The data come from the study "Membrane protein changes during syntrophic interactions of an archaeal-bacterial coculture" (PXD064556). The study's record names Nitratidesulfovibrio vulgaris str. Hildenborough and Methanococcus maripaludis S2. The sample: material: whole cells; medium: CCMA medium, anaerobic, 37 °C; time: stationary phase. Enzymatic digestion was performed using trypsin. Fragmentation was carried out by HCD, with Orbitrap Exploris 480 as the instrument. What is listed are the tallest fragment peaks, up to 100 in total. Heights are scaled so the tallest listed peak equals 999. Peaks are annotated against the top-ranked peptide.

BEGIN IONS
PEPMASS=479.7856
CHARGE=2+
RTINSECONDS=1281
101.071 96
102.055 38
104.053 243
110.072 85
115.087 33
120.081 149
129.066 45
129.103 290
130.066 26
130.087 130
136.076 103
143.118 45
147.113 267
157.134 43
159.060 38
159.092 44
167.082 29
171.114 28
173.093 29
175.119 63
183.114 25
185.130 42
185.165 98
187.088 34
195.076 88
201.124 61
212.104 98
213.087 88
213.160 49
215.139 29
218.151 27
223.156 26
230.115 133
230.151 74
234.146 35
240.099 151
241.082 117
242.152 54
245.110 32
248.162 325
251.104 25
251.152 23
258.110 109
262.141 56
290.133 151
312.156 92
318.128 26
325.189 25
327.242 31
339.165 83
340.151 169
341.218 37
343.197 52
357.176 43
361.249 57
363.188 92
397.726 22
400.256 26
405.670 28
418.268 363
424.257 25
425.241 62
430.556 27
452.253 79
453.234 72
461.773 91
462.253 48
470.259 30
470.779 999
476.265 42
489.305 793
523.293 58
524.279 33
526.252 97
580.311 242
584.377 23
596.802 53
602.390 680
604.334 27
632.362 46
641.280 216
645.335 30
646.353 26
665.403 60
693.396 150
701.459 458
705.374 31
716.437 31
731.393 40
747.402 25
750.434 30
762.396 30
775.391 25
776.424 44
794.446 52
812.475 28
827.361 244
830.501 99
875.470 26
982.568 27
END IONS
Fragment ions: 147.11 is y1 +K; 248.16 is y2 +T; 361.25 is y3 +L; 418.27 is y4 +G; 489.31 is y5 +A; 602.39 is y6 +L; 701.46 is y7 +V; 830.50 is y8 +E; 258.11 is b2 +QE; 357.18 is b3 +V; 470.26 is b4 +L; 129.10 is y1-H2O; 130.09 is y1-NH3; 230.15 is y2-H2O; 400.26 is y4-H2O; 201.12 is y4-NH3²⁺; 584.38 is y6-H2O; 240.10 is b2-H2O; 241.08 is b2-NH3; 339.17 is b3-H2O; 340.15 is b3-NH3; 452.25 is b4-H2O; 453.23 is b4-NH3; 523.29 is b5-H2O; 524.28 is b5-NH3; 580.31 is b6-H2O; 693.40 is b7-H2O; 794.45 is b8-H2O; 101.07 is a1; 230.12 is a2; 470.78 is parent-H2O²⁺; 129.07 is int. AG; 143.12 is int. GL-CO; 157.13 is int. LA-CO; 171.11 is int. GL; 185.13 is int. LA; 185.17 is int. VL-CO; 213.16 is int. VL; 215.14 is int. LT; 242.15 is int. LAG; 341.22 is int. VLAG; 343.20 is int. AGLT; 102.06 is imm E
Shortlist:
1. QEVLAGLTK	0.99
Modifications: none
Chemical formula: C42H75N11O14
Error: +7.5 ppm
Intensity explained: 67%
Backbone bonds with an ion: 8 of 8
Residues whose order the peaks leave open: none